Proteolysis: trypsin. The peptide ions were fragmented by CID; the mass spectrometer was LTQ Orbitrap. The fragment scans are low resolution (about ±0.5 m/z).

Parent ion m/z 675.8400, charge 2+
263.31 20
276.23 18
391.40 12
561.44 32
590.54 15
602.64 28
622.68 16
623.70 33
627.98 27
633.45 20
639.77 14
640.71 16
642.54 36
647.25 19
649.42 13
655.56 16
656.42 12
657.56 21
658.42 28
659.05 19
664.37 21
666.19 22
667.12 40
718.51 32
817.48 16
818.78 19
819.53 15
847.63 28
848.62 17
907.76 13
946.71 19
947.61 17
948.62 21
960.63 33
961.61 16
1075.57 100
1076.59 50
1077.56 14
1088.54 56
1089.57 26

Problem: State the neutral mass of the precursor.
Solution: 1349.665 Da, which is the difference m/z − 1.00728 multiplied by 2.

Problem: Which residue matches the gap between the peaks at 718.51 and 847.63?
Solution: The observed gap, 129.12, agrees with the residue mass of glutamate (E), 129.04.

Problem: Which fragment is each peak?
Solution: y2 or b2 at 276.23, b3 at 391.40, y10(2+) at 602.64, b5 at 633.45, y5 at 647.25, precursor-H2O(2+) at 667.12, y6 at 718.51, b7 at 817.48, y7 at 847.63, y7+i at 848.62, b8 at 946.71, y8 at 960.63, y8+i at 961.61, y9 at 1075.57, y9+i at 1076.59

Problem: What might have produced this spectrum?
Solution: FKDLEALEEEK 99%